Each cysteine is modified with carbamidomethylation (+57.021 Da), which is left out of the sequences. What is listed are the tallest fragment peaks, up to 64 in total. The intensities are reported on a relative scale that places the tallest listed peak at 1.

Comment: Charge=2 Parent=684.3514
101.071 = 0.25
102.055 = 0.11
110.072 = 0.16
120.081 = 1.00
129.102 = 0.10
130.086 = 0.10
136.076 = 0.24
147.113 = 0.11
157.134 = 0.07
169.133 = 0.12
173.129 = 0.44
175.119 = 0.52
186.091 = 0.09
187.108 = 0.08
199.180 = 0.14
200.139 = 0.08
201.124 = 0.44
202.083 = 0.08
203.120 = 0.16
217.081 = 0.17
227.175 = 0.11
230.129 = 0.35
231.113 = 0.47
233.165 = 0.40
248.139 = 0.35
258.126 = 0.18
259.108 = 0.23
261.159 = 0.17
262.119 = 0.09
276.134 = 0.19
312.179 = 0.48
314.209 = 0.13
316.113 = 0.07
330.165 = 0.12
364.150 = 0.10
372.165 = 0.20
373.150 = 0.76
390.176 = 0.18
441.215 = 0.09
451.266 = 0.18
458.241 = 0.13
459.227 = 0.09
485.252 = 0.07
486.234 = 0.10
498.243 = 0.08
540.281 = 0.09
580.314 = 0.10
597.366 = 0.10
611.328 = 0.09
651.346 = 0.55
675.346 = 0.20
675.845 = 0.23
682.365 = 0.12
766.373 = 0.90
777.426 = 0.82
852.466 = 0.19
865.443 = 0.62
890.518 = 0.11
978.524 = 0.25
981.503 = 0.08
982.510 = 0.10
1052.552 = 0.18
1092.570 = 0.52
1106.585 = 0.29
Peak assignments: y1 (175.119) | y3 (451.266) | y4 (580.314) | y5 (651.346) | y6 (766.373) | y7 (865.443) | y8 (978.524) | y9 (1092.570) | b2 (276.134) | b3 (390.176) | b2-H2O (258.126) | b2-NH3 (259.108) | b3-H2O (372.165) | b3-NH3 (373.150) | b4-H2O (485.252) | b4-NH3 (486.234) | a1 (101.071) | a2 (248.139) | parent-H2O 2+ (675.346) | parent-NH3 2+ (675.845) | internal FN (262.119) | internal DAE (316.113) | internal AEY (364.150) | immonium E (102.055) | immonium F (120.081) | immonium Y (136.076)
Top hit: QFNLVDAEYLR
ID confidence: 0.99
Chemical formula: C62H94N16O19 | Theoretical neutral mass: 1366.6881 Da

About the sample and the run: Proteolytic enzyme: trypsin. Peptide fragmentation: HCD.